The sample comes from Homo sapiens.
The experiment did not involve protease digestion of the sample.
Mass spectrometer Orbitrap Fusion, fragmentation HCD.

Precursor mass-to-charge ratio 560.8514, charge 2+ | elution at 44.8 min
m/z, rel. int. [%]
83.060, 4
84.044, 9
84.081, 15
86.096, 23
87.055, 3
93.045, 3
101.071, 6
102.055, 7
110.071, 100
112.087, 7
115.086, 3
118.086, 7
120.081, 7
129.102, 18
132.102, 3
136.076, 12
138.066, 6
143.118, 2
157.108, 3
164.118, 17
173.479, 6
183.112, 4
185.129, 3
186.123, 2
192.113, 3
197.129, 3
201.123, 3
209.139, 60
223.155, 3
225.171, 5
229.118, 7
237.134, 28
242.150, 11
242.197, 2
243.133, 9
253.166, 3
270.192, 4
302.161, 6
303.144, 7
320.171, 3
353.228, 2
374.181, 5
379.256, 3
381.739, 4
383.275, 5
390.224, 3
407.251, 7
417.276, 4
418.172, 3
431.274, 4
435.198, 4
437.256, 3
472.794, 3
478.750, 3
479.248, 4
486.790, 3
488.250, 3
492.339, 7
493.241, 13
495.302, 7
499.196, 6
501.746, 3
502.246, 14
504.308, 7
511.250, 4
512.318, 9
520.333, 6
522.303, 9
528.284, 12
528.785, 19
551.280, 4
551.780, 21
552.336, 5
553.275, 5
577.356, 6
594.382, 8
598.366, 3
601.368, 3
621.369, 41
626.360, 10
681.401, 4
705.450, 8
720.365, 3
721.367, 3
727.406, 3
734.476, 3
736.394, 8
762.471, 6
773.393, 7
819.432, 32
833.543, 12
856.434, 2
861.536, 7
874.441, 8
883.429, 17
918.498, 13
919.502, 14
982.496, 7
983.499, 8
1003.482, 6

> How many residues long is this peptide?
10 amino acid residues.

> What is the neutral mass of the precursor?
Take the m/z, subtract 1.00728, multiply what remains by 2, and you get 1119.688 Da.

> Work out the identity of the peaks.
132.10: y1 +L, 601.37: y6, 270.19: b2 +RL, 407.25: b3 +H, 520.33: b4 +I, 577.36: b5 +G, 705.45: b6 +K, 353.23: b6²⁺, 762.47: b7 +G, 381.74: b7²⁺, 861.54: b8 +V, 431.27: b8²⁺, 495.30: b9²⁺ +Q, 242.15: y2-H2O, 243.13: y2-NH3, 253.17: b2-NH3, 390.22: b3-NH3, 486.79: b9-NH3²⁺, 242.20: a2, 379.26: a3, 492.34: a4, 734.48: a7, 833.54: a8, 552.34: parent-NH3²⁺, 84.04: imm Q-NH3, 84.08: imm K-NH3, 86.10: imm L/I, 101.07: imm Q, 110.07: imm H, 112.09: imm R-NH3

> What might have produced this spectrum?
RLHIGKGVQL (confidence 0.99)
Likely interfering peptide: RLLENM(+15.99)TEV (2+, m/z 560.79): 118.09: y1, 383.28: b3, 512.32: b4, 626.36: b5, 773.39: b6, 874.44: b7, 1003.48: b8